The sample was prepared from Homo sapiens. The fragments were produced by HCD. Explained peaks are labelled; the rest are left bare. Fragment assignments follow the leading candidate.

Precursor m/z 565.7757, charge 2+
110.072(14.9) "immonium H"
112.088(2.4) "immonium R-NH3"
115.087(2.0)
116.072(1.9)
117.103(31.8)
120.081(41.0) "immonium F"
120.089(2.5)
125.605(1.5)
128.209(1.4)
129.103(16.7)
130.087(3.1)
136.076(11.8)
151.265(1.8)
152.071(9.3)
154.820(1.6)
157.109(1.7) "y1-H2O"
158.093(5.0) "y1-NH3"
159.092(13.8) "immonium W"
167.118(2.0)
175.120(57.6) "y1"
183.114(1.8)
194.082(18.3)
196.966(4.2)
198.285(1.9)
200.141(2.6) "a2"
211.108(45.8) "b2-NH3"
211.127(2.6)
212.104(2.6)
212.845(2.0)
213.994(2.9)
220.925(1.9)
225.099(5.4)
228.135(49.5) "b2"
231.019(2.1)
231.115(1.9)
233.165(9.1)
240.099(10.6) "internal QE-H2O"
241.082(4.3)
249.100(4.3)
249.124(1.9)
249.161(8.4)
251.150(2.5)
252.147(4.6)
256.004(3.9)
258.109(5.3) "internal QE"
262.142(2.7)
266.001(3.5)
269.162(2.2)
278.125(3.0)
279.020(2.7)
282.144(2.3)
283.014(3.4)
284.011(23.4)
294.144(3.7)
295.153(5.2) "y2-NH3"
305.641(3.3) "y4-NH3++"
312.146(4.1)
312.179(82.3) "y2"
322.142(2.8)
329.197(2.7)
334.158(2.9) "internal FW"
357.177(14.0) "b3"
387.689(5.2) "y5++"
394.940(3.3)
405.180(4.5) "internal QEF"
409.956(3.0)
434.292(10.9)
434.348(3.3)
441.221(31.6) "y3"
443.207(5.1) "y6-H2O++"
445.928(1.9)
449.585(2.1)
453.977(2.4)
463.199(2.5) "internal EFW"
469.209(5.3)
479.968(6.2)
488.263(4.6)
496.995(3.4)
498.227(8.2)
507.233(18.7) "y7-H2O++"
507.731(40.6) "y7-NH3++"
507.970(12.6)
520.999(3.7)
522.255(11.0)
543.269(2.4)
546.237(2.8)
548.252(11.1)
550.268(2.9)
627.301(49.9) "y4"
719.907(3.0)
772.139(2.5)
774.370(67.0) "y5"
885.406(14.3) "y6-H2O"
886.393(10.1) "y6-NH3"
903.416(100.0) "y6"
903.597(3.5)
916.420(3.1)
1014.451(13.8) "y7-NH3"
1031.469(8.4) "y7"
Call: VQEFWEHR
Certainty: 99%